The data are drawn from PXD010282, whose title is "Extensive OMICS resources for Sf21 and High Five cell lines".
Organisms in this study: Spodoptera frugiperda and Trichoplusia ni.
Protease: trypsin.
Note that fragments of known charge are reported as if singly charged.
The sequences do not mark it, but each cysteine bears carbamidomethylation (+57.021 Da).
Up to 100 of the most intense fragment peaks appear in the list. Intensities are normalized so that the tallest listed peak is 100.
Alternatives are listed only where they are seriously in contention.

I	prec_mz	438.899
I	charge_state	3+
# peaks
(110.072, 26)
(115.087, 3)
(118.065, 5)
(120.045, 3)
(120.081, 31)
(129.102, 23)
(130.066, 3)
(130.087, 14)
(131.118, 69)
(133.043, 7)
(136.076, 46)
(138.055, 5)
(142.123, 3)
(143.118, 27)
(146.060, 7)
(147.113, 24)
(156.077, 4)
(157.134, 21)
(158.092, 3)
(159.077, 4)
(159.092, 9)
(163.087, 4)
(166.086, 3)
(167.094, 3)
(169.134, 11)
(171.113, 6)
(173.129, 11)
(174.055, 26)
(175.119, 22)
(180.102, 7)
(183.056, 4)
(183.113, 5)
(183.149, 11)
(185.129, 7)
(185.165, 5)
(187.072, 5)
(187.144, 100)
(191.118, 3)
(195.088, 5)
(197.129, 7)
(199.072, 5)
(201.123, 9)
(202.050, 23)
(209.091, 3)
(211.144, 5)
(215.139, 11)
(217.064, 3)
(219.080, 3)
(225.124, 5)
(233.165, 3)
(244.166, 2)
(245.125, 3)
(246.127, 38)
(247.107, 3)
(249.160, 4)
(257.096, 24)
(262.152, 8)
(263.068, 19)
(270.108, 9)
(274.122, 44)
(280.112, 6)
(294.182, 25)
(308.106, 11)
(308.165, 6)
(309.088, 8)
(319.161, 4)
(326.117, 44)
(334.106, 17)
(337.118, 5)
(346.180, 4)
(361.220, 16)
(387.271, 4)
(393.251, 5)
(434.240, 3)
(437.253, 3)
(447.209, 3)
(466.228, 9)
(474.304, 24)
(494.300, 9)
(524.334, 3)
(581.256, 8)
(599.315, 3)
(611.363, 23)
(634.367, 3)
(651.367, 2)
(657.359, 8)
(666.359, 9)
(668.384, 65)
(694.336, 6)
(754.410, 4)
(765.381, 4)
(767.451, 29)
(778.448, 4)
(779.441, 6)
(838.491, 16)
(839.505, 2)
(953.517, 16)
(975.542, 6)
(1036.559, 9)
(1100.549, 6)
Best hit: TLM[+15.9949]DAVGHLVSR
Reliability: 99%
Modified residues: oxidation on M3; Elemental formula: C55H95N17O18S; Monoisotopic mass: 1313.6762 Da; Explained intensity: 32%; Bonds covered: 10 of 11; Observed mass: 1313.675 Da; Residues whose order the peaks leave open: T1-L2
Explained peaks: 110.072 = imm. H, 158.092 = y1-17, 175.119 = y1, 187.144 = a2, 197.129 = b2-18, 215.139 = b2, 245.125 = y2-17, 262.152 = y2, 334.106 = internal-M[+15.9949]DA, 361.220 = y3, 437.253 = internal-HLVS, 474.304 = y4, 611.363 = y5, 668.384 = y6, 767.451 = y7, 838.491 = y8, 953.517 = y9, 1036.559 = y10-64, 1100.549 = y10